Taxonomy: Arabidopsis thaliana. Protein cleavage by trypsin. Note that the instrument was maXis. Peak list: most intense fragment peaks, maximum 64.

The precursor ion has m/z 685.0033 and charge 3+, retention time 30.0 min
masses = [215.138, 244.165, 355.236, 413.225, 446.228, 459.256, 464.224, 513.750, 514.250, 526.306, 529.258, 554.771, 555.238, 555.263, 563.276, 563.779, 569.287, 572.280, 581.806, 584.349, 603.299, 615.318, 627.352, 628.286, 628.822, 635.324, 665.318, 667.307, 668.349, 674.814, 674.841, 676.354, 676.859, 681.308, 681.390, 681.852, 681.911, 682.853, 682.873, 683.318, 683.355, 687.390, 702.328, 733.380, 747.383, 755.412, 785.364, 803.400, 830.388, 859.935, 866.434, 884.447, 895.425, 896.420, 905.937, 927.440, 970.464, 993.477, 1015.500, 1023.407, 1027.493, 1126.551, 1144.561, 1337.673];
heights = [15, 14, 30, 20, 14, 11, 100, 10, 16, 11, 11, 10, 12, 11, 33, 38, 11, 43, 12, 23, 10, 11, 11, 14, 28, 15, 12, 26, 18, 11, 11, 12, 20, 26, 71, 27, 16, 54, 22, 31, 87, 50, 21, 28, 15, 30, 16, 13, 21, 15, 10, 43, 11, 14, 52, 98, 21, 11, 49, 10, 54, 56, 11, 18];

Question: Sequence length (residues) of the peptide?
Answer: A total of 18 residues.

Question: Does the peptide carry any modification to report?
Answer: None.

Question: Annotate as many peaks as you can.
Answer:
- 244.17: y2+
- 702.33: y6+
- 830.39: y7+
- 927.44: y8+
- 464.22: y8++
- 513.75: y9++
- 1337.67: y12+
- 733.38: y13++
- 905.94: y16++
- 970.46: y17++
- 1027.49: b9+
- 514.25: b9++
- 1126.55: b10+
- 563.78: b10++
- 554.77: b10-H2O++
- 555.26: b10-NH3++
- 603.30: b11-H2O++
- 896.42: b16-H2O++
- 215.14: a2+
- 555.24: internal PQEEA

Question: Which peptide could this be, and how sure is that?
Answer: LEDTEKPVDVPQEEAEPK (very strong)

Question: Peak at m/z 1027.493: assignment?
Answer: Peak m/z 1027.493 -> b9+: the first 9 residues (LEDTEKPVD), charge 1+.